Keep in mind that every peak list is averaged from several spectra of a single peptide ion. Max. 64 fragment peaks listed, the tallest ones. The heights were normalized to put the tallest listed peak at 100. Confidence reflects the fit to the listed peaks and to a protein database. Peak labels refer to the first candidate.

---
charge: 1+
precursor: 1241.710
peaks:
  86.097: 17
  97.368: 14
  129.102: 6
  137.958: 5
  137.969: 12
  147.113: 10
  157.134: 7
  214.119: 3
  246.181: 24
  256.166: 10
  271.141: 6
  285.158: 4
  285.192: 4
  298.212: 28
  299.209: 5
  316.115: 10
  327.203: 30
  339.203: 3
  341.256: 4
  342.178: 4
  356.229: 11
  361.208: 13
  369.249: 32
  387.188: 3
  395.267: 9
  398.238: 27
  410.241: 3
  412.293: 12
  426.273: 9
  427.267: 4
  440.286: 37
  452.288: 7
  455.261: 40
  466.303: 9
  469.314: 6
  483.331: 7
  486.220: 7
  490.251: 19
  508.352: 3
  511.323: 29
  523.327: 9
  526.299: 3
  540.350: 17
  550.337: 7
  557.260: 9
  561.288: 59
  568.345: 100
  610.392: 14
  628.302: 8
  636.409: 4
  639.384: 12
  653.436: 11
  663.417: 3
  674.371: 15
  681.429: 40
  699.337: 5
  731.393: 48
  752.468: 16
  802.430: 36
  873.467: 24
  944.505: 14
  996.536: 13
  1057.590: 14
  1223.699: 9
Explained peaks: 147.113 (y1 +K), 246.181 (y2 +V), 361.208 (y3 +D), 490.251 (y4 +E), 561.288 (y5 +A), 674.371 (y6 +I), 731.393 (y7 +G), 802.430 (y8 +A), 873.467 (y9 +A), 944.505 (y10 +A), 1057.590 (y11 +L), 298.212 (b3 +AIL), 369.249 (b4 +A), 440.286 (b5 +A), 511.323 (b6 +A), 568.345 (b7 +G), 681.429 (b8 +I), 752.468 (b9 +A), 996.536 (b11 +ED), 129.102 (y1-H2O), 550.337 (b7-H2O), 663.417 (b8-H2O), 157.134 (a2), 341.256 (a4), 412.293 (a5), 483.331 (a6), 540.350 (a7), 653.436 (a8), 1223.699 (precursor-H2O), 214.119 (int(AAA)), 256.166 (int(LAA)), 271.141 (int(AAAG)), 316.115 (int(AED)), 327.203 (int(LAAA)), 86.097 (imm. L/I)
Best hit: AILAAAGIAEDVK (high)
Chemical formula: C55H96N14O18 | Intensity explained: 74% | From protein: Small ribosomal subunit protein uS13 (rpsM, P0A7S9) | Taxon: Escherichia coli | Order taken from the database: A1-I2

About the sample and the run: The sample comes from Escherichia coli. Fragmentation = HCD.